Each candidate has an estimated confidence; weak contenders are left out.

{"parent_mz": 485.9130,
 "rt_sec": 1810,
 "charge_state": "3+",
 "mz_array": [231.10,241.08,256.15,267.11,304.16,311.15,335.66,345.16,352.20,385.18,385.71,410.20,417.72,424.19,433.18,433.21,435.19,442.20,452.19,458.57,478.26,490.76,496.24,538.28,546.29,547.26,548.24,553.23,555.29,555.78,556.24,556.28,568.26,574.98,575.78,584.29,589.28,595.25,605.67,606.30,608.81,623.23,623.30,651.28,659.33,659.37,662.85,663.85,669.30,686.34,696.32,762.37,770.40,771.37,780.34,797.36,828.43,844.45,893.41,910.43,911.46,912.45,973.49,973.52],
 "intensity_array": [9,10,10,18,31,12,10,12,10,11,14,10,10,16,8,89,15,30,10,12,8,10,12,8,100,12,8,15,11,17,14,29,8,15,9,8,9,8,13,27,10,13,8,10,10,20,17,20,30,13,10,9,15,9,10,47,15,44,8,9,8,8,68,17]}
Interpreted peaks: 304.16 y2 | 433.21 y3 | 546.29 y4 | 659.37 y5 | 844.45 y7 | 973.49 y8 | 555.78 y9^2 | 606.30 y10^2 | 662.85 y11^2 | 669.30 b6 | 797.36 b7 | 910.43 b8 | 770.40 y6-NH3 | 385.71 y6-NH3^2 | 547.26 y9-NH3^2 | 651.28 b6-H2O | 780.34 b7-NH3 | 893.41 b8-NH3 | 267.11 internal HE | 352.20 internal LTH | 452.19 internal HEGQ
Peptide: MLTHEGQIIEER [99%]
Mods: none
Theoretical neutral mass: 1454.7188 Da
Precursor mass error: -1.1 ppm
Bond coverage: 10 of 11
Neutral mass: 1454.717 Da
Order taken from the database: E11-R12

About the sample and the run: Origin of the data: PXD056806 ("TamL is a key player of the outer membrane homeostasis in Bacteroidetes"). Source species: Flavobacterium johnsoniae. The sample: medium: CYE medium. Digested with trypsin. Instrument | timsTOF Pro.